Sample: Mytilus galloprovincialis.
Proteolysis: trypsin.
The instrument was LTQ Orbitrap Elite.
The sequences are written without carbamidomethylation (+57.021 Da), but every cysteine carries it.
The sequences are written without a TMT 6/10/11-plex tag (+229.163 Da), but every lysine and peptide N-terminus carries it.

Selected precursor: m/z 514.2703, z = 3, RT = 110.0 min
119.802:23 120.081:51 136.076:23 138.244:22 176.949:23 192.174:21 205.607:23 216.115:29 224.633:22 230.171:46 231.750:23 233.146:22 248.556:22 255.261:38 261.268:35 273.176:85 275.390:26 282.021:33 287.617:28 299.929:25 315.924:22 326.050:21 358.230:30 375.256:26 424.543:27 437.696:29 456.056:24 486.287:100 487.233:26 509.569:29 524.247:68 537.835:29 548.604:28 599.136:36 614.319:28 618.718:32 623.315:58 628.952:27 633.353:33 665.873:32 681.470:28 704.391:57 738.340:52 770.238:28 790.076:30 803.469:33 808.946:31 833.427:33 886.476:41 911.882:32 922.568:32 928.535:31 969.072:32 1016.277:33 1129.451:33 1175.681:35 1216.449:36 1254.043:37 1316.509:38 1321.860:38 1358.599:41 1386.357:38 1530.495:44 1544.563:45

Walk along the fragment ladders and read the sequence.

The neutral mass is 1539.789 Da for the 3+ precursor at m/z 514.2703.

y series, read from the C-terminus, starting from water plus a proton (19.018):
y(n) 524.247: +505.229 = unidentified residues
y(n) 623.315: +99.068 = V
y(n) 738.340: +115.025 = D
From the final y ion to the whole peptide (MH+): 802.46 = unidentified residues

In the b series, reading runs from the N-terminus and begins at a proton (1.007):
b1 358.230: +357.223 = Q with the terminal +229.16
b2 486.287: +128.057 = Q
b3 633.353: +147.066 = F
b4 704.391: +71.038 = A
b5 803.469: +99.078 = V

What the steps support is QQFAVDV<505.229>; they leave the rest open.

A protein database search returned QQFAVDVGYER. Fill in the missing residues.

505.229 = GYER (calculated 505.228)
Peptide mass: 1539.788 Da (calculated).

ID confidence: 0.99
Assigned peaks: 120.081: imm. F; 136.076: imm. Y; 230.171: whole tag; 358.230: b1; 486.287: b2; 524.247: y4; 623.315: y5; 633.353: b3; 704.391: b4; 738.340: y6; 803.469: b5